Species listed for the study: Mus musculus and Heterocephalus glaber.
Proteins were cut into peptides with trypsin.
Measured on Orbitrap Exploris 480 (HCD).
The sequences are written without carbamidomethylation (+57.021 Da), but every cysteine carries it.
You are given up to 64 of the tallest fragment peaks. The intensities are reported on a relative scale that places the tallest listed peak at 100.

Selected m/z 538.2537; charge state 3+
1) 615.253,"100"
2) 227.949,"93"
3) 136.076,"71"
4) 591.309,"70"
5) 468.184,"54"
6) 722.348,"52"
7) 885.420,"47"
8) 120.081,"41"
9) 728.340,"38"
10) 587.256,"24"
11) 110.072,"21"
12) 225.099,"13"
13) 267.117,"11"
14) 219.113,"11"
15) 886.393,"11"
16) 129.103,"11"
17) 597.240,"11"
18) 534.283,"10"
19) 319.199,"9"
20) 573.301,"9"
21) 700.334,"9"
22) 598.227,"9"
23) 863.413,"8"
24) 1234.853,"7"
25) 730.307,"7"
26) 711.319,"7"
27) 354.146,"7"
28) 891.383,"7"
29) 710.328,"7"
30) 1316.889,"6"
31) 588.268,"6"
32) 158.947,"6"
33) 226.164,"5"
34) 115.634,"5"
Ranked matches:
1. HSENFLYMGSQTAK (confidence 99%)
Modified residues: none
Monoisotopic mass: 1611.7351 Da
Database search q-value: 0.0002
Protein match: Glycine N-acyltransferase-like protein (LOC101711412, G5AP41)
Residues: 127-140
Residues whose order the peaks leave open: H1-S2, S10-Q11, T12-K14
Peak labels: [(319.199, "y3"), (534.283, "y5"), (591.309, "y6"), (722.348, "y7"), (885.420, "y8"), (225.099, "b2"), (354.146, "b3"), (468.184, "b4"), (615.253, "b5"), (728.340, "b6"), (891.383, "b7"), (129.103, "y1-H2O"), (573.301, "y6-H2O"), (597.240, "b5-H2O"), (598.227, "b5-NH3"), (710.328, "b6-H2O"), (711.319, "b6-NH3"), (587.256, "a5"), (110.072, "immonium H"), (120.081, "immonium F"), (136.076, "immonium Y")]